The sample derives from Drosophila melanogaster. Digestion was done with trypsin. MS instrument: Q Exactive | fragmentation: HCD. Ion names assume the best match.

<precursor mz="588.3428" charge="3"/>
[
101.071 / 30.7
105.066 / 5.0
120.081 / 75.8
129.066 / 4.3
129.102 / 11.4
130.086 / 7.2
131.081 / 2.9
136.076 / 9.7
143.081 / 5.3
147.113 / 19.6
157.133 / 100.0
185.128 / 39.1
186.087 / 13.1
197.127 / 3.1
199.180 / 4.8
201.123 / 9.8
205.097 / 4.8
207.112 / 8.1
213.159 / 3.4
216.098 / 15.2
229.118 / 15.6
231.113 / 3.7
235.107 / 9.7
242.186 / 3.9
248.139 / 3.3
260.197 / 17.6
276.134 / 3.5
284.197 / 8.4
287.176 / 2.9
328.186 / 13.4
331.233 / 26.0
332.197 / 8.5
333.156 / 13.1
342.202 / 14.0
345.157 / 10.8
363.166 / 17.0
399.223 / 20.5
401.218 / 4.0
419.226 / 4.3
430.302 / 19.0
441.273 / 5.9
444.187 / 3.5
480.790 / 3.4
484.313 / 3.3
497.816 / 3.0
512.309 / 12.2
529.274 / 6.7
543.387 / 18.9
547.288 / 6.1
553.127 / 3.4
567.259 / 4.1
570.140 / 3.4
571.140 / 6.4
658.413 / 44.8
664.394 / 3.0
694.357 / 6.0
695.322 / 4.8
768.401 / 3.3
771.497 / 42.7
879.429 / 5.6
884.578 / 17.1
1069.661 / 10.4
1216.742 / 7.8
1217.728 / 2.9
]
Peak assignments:
  157.133 a2
  120.081 imm(F)
  658.413 y6
  771.497 y7
  185.128 b2
  101.071 imm(Q)
  331.233 y3
  399.223 internal DIVA
  147.113 y1
  430.302 y4
  543.387 y5
  260.197 y2
  884.578 y8
  363.166 internal FSQ
  229.118 internal LD
  216.098 internal SQ
  342.202 internal ILD
  328.186 internal DIV
  333.156 internal QFG
  186.087 internal GQ
  129.102 y1-H2O
  345.157 internal FSQ-H2O
  1069.661 y10
  201.123 internal LD-CO
  235.107 internal FS
  332.197 b3
  284.197 internal IVA
  207.112 internal FS-CO
  130.086 y1-NH3
  529.274 b5-H2O
  547.288 b5
  694.357 b6
  441.273 internal LDIV
  879.429 b8
  205.097 internal FG
  419.226 b4
  401.218 b4-H2O
  242.186 y2-H2O
  276.134 internal QF
  213.159 internal IV
  248.139 internal QF-CO
  497.816 y9-H2O^2
Proposed peptide: AIFSQFGQILDIVALK [secure]
Molecular formula: C84H135N19O22
Mass error: +2.1 ppm
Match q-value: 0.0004
Protein match: U1 small nuclear ribonucleoprotein A (snf, P43332)
Termini: one end was not made by the enzyme
Residues the ladder does not order: A1-I2, G7-Q8